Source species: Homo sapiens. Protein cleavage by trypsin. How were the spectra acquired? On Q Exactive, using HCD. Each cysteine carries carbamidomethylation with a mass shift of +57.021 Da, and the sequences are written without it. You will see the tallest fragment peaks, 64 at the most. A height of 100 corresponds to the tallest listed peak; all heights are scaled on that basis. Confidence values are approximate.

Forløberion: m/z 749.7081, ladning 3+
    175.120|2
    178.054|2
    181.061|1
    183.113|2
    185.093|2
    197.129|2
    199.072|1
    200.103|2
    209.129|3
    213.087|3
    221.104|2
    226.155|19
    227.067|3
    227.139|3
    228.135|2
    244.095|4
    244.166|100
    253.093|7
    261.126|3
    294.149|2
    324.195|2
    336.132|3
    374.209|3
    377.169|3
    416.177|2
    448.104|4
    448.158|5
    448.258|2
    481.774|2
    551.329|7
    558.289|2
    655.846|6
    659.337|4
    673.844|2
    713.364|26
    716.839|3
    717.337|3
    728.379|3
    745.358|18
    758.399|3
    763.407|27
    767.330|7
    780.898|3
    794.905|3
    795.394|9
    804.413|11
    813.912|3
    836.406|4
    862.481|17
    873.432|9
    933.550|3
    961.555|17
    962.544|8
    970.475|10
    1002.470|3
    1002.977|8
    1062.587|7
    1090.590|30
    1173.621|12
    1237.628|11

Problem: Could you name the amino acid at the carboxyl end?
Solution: Lysine, written K.

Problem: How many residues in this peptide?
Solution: Residue count: 20.

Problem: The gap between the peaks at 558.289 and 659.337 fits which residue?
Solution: The difference is 101.048, which corresponds to threonine (T), residue mass 101.048.

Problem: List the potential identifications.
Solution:
- [Gln->pyro-Glu]-QLVARPDVVEM[Oxidation]HDVTAQDPK (confidence 99%)

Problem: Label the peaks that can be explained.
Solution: 244.166 (y2) | 558.289 (y5) | 659.337 (y6) | 758.399 (y7) | 873.432 (y8) | 324.195 (b3) | 551.329 (b5) | 763.407 (b7) | 862.481 (b8) | 961.555 (b9) | 1090.590 (b10) | 1237.628 (b11) | 745.358 (b13²⁺) | 794.905 (b14²⁺) | 1002.470 (b18²⁺) | 226.155 (y2-H2O) | 227.139 (y2-NH3) | 1173.621 (b11-CH4SO) | 836.406 (b15-H2O²⁺) | 197.129 (a2) | 933.550 (a9) | 728.379 (precursor-CH4SO³⁺) | 185.093 (int(PD-CO)) | 200.103 (int(AQ)) | 213.087 (int(PD)) | 244.095 (int(QD)) | 253.093 (int(HD)) | 416.177 (int(TAQD))

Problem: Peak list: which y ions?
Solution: y2, y5, y6, y7 and y8.

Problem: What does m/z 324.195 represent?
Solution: The identity of the m/z 324.195 peak is b3: the first 3 residues (QLV), charge 1+.